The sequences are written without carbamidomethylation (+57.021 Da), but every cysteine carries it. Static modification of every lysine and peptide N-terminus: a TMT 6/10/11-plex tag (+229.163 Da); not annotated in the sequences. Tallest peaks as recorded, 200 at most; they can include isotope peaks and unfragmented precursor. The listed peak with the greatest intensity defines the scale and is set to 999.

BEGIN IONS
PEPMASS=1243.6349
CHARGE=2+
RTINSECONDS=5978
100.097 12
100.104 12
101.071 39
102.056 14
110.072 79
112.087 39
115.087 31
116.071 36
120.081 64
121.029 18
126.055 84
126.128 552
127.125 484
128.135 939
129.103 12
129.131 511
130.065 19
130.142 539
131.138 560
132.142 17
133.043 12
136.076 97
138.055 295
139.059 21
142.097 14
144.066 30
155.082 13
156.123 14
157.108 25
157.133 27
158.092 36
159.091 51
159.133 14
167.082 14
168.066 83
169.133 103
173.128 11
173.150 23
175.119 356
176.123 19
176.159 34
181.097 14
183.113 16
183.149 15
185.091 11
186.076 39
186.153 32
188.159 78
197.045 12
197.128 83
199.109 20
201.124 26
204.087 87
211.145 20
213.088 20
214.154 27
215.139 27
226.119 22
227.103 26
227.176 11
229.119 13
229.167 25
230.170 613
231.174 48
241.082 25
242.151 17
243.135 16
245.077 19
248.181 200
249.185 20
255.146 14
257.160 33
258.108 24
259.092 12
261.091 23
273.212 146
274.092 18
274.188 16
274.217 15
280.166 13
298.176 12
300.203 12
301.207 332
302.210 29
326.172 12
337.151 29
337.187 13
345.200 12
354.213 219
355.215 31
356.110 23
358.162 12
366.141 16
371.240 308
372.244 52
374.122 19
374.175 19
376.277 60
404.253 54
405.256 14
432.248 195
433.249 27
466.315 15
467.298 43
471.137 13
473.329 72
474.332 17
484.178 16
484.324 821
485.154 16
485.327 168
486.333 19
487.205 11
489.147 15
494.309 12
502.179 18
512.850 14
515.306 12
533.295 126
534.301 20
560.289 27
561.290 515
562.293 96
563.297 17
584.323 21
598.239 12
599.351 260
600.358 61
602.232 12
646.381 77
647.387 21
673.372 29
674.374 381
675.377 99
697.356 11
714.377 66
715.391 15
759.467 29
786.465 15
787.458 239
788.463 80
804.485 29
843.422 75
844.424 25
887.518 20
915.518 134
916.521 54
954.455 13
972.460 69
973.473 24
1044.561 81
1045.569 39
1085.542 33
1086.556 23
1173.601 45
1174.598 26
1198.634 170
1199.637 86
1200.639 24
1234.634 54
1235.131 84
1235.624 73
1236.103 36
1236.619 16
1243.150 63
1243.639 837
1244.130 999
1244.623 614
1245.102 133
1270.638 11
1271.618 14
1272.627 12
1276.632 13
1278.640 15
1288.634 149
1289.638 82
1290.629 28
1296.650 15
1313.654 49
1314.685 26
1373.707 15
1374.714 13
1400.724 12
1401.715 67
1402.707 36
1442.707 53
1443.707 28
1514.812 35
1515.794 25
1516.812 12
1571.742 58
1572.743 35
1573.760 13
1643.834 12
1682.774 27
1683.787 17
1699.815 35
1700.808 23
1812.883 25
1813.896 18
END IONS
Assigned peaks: 1244.130 = precursor++ 13C, 128.135 = reporter ion, 1243.639 = precursor++, 484.324 = y4+, 1244.623 = precursor++ 13C2, 230.170 = intact tag, 131.138 = reporter ion, 126.128 = reporter ion, 130.142 = reporter ion, 561.290 = b3+, 129.131 = reporter ion, 127.125 = reporter ion, 674.374 = b4+, 175.119 = y1+, 301.207 = b1+, 371.240 = y3+, 599.351 = y5+, 787.458 = b5+, 354.213 = y3-NH3+, 432.248 = b2+, 1198.634 = y10+, 485.327 = y4+ 13C, 1288.634 = b9+, 273.212 = a1+, 915.518 = b6+, 533.295 = a3+, 169.133 = PV-CO internal, 675.377 = b4+ 13C, 562.293 = b3+ 13C, 1199.637 = y10+ 13C, 1235.131 = precursor-H2O++ 13C, 197.128 = PV internal, 1289.638 = b9+ 13C, 1044.561 = b7+, 788.463 = b5+ 13C, 646.381 = a4+, 843.422 = y7+, 1235.624 = precursor-H2O++ 13C2, 972.460 = y8+, 1401.715 = b10+, 714.377 = y6+, 600.358 = y5+ 13C, 1571.742 = y13+, 1234.634 = precursor-H2O++, 404.253 = a2+, 916.521 = b6+ 13C, 1442.707 = y12+, 372.244 = y3+ 13C, 1313.654 = y11+, 231.174 = intact tag 13C, 1173.601 = b8+, 467.298 = y4-NH3+, 101.071 = imm. Q, 112.087 = imm. R-NH3, 1045.569 = b7+ 13C, 1402.707 = b10+ 13C, 158.092 = y1-NH3+, 1699.815 = y14+, 1572.743 = y13+ 13C, 257.160 = y2-NH3+, 1085.542 = y9+, 355.215 = y3-NH3+ 13C, 759.467 = a5+, 302.210 = b1+ 13C, 1443.707 = y12+ 13C, 433.249 = b2+ 13C, 214.154 = LQ-CO internal, 215.139 = EL-CO internal, 1682.774 = y14-NH3+, 1174.598 = b8+ 13C, 201.124 = DL-CO internal, 241.082 = EE-H2O internal, 844.424 = y7+ 13C, 157.108 = y1-H2O+, 1812.883 = y15+, 1200.639 = y10+ 13C2, 258.108 = QE internal, 356.110 = EED-H2O internal, 261.091 = ME internal, 1700.808 = y14+ 13C, 647.387 = a4+ 13C, 887.518 = a6+, 534.301 = a3+ 13C, 211.145 = IP internal, 176.123 = y1+ 13C, 374.175 = MEL internal, 374.122 = EED internal, 245.077 = ED internal, 486.333 = y4+ 13C2, 502.179 = QEED internal, 1813.896 = y15+ 13C, 1683.787 = y14-NH3+ 13C, 132.142 = reporter ion 13C, 563.297 = b3+ 13C2, 242.151 = LQ internal, 274.188 = y2+, 243.135 = EL internal, 183.149 = IP-CO internal, 489.147 = EEDD internal, 466.315 = y4-H2O+, 274.217 = a1+ 13C, 102.056 = imm. E, 405.256 = a2+ 13C, 954.455 = y8-H2O+, 229.119 = DL internal, 259.092 = EE internal, 1643.834 = b12+, 326.172 = DIP internal, 358.162 = EDL internal, 487.205 = EEDL internal, 227.176 = LL internal, 697.356 = y6-NH3+
Proposed sequence: AMELLQEEDLIEEDDIPVR
Confidence: 0.99
Other possibilities: -
Molecular formula: C104[13C]4H177N24[15N]O39S
Precursor mass error: +3.7 ppm
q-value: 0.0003
Neutral mass: 2485.255 Da
Order not fixed by the main ion series: none

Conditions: The sample originates from Bos taurus. Sample details: material: serum. Proteolysis was carried out with trypsin. The experiment used Q Exactive as its mass spectrometer.